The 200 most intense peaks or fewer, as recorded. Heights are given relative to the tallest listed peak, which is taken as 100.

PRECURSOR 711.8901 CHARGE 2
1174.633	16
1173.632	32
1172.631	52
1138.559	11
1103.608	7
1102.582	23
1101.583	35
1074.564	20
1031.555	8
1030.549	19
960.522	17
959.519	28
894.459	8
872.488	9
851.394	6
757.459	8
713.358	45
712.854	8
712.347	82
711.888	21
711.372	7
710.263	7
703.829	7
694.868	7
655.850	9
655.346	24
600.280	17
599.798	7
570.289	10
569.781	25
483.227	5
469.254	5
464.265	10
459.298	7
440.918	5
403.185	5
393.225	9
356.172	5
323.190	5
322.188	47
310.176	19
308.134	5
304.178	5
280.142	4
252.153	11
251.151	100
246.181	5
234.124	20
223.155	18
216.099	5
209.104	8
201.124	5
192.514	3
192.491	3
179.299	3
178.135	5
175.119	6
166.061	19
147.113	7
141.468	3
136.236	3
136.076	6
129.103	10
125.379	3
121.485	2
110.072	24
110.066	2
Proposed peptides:
#1 LHAAASN(deam)GQINVVK - very strong
Formula: C61H103N19O20 | Precursor mass error: +2.1 ppm | Share of listed intensity explained: 59% | Source protein: Serine/threonine-protein phosphatase 6 regulatory ankyrin repeat subunit B (ANKRD44, Q8N8A2) | Position in protein: 210-223 | Protein's organism: Homo sapiens | Observed mass: 1421.766 Da | Order not shown by the fragments: G8-Q9, N11-V12
Matched peaks:
- b2, 251.151
- y12, 1172.631
- b3, 322.188
- y11, 1101.583
- y12 isotope, 1173.632
- y9, 959.519
- y13++, 655.346
- imm(H), 110.072
- y11 isotope, 1102.582
- precursor++, 711.888
- y10, 1030.549
- a2, 223.155
- y9 isotope, 960.522
- y12 2nd isotope, 1174.633
- b2 isotope, 252.153
- y1-H2O, 129.103
- b5, 464.265
- y13++ isotope, 655.850
- b4, 393.225
- y8, 872.488
- y7, 757.459
- y10 isotope, 1031.555
- HA internal, 209.104
- y1, 147.113
- y4, 459.298
- b9, 851.394
- y2, 246.181
- b3 isotope, 323.190
- b3-H2O, 304.178
- HAA internal, 280.142

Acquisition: The material is from Homo sapiens. Spectra were acquired by HCD fragmentation.